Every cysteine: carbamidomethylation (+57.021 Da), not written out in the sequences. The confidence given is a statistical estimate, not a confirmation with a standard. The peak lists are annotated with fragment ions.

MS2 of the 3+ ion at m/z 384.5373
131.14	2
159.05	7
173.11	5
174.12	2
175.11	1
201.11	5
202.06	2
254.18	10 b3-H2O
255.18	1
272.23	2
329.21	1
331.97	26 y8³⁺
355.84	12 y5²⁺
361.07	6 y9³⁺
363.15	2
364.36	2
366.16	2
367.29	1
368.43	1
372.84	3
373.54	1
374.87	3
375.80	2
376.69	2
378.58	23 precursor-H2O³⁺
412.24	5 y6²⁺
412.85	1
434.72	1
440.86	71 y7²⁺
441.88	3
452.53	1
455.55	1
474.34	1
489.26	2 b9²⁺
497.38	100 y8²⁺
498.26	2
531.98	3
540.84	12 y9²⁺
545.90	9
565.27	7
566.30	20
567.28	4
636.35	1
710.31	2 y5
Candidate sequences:
1. ASIGIPWHDR [firm]
Chemical formula: C52H78N16O14 | Monoisotopic mass: 1150.5883 Da | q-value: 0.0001 | Neutral mass: 1150.590 Da | Residues the ladder does not order: P6-D9

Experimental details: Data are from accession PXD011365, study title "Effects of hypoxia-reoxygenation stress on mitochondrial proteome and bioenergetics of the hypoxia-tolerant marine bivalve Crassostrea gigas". Organism of origin: Magallana gigas. Sample conditions: material: gill mitochondria; extract: phosphoprotein-enriched mitochondrial proteins. Protein cleavage by trypsin. Fragment masses are of low resolution, good to about 0.5 m/z.